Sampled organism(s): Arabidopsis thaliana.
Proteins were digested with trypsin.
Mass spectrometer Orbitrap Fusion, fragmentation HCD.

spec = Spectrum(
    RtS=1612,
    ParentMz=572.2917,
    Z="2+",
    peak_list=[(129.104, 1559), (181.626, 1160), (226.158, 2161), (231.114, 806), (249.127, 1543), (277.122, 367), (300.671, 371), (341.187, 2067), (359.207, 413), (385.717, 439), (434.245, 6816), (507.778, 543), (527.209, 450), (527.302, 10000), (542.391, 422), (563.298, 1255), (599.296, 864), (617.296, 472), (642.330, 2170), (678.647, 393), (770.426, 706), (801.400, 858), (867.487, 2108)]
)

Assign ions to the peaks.
y(3) +PSR = 359.21, y(5) +PA = 527.30, y(6) +D = 642.33, y(7) +K = 770.43, y(7)²⁺ = 385.72, y(8) +P = 867.49, y(8)²⁺ = 434.25, y(9)²⁺ +F = 507.78, b(2) +EF = 277.12, b(5) +PKD = 617.30, b(5)-H2O = 599.30, a(2) = 249.13, precursor-H2O²⁺ = 563.30, internal PK = 226.16, internal PKD = 341.19

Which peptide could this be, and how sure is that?
1. EFPKDPAPSR [0.99]

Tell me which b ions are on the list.
b2 and b5.

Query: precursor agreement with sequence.
The calculated value is m/z 572.2933, and the resulting error is -2.8 ppm.

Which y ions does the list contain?
y3, y5, y6, y7, y8 and y9.